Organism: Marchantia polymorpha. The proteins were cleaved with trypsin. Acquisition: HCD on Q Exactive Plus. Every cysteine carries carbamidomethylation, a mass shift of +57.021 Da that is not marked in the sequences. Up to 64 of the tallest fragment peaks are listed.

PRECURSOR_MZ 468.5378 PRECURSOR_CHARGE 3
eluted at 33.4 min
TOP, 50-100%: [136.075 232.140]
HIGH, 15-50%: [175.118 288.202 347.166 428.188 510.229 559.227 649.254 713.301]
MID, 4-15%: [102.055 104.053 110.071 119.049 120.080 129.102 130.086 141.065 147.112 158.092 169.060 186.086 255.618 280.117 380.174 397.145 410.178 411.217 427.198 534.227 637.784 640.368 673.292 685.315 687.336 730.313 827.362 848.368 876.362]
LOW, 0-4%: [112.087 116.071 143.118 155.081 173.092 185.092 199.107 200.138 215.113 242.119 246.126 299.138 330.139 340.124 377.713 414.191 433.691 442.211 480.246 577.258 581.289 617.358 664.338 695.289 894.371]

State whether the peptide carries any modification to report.
Yes, oxidation on M5.

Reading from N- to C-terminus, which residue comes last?
That is arginine (R).

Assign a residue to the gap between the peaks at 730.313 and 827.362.
Subtraction gives 97.049, which matches the residue mass of proline (P) (97.053).

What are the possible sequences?
EGSRM[Oxidation]PGYYDGR 99%

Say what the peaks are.
y1+ +R	175.118
y2+ +G	232.140
y3+ +D	347.166
y4+ +Y	510.229
y4++	255.618
y5+ +Y	673.292
y6+ +G	730.313
y7+ +P	827.362
y7++	414.191
y11++	637.784
b8+	894.371
y1-NH3+	158.092
y2-NH3+	215.113
y3-NH3+	330.139
b2-H2O+	169.060
b5-H2O+	559.227
b5-H2O++	280.117
b7-H2O+	713.301
b8-H2O+	876.362
a1+	102.055
int PG	155.081
immonium M	104.053
immonium R-NH3	112.087
immonium Y	136.075

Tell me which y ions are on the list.
y1, y2, y3, y4, y5, y6, y7 and y11.

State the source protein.
Ribulose bisphosphate carboxylase small subunit domain-containing protein (Mp_4g06040, A0AAF6B6U5), residues 112 to 123; it is shared, with other genes numbering 1.

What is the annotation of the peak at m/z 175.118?
m/z 175.118 represents y1+, namely the last residue (R), charge 1+.

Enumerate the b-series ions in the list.
b8.